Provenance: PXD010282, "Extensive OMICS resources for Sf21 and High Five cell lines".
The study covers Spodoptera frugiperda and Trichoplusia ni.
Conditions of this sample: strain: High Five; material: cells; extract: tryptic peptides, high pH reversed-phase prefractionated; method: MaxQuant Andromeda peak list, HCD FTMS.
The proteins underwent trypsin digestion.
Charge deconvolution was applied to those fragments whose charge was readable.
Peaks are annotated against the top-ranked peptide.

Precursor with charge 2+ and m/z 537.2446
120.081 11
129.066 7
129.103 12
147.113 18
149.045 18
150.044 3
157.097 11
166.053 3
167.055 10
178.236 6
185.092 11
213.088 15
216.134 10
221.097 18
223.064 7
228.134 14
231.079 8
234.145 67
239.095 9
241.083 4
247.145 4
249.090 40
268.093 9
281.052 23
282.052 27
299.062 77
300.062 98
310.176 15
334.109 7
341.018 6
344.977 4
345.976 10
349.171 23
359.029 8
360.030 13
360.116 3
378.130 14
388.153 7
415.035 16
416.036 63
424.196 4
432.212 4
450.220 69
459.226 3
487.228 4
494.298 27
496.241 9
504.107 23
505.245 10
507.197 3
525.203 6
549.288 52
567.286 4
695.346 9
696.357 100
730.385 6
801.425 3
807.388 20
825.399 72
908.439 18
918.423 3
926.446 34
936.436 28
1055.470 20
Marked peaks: 147.113 [y1]; 234.145 [y2]; 349.171 [y3]; 450.220 [y4]; 549.288 [y5]; 696.357 [y6]; 825.399 [y7]; 926.446 [y8]; 249.090 [b2]; 378.130 [b3]; 525.203 [b4]; 129.103 [y1-H2O]; 216.134 [y2-H2O]; 432.212 [y4-H2O]; 807.388 [y7-H2O]; 908.439 [y8-H2O]; 185.092 [b2-CH4SO]; 231.079 [b2-H2O]; 221.097 [a2]; 505.245 [precursor-CH4SO 2+]; 247.145 [int FV]; 120.081 [imm F]
Possible sequences:
* M(+15.99)TEFVTDSK (confidence 99%)
PTMs: oxidation on M1
Molecular formula: C45H72N10O18S
Calculated monoisotopic mass: 1072.4747 Da
Protein match: Pentatricopeptide repeat-containing protein 2, mitochondrial-like (LOC113504744, A0A7E5WRQ0)
Precursor neutral mass: 1072.475 Da
Order not shown by the fragments: none